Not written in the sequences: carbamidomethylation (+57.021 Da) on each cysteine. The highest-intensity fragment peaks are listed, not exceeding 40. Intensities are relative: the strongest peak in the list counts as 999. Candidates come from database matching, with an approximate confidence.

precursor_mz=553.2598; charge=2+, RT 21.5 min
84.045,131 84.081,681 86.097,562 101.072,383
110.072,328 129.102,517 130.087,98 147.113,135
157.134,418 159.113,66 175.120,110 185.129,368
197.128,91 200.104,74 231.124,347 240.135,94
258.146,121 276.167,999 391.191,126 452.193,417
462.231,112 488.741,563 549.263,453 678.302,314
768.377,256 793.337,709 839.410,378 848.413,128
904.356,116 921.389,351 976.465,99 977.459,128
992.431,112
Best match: LAQDESADTR, 0.99
Formula: C43H72N14O20
Protein: Chromosome segregation-related protein (RAM_07990, A0A9R0NT11)
Residues: 88-97
Organism: Amycolatopsis mediterranei
Observed mass: 1104.505 Da
Order not shown by the fragments: none
Explained peaks: imm. E-H2O (84.045), imm. L/I (86.097), imm. Q (101.072), a2+ (157.134), y1+ (175.120), b2+ (185.129), int(AQ) (200.104), y2+ (276.167), y3+ (391.191), y8-H2O++ (452.193), y4+ (462.231), y5+ (549.263), y6+ (678.302), y7+ (793.337), y8-NH3+ (904.356), y8+ (921.389), y9+ (992.431)

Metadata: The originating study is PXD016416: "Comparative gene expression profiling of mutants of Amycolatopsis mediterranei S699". Sample from Amycolatopsis mediterranei S699. Recorded for this sample: material: cells. Digestion was done with trypsin. The instrument used was Q Exactive.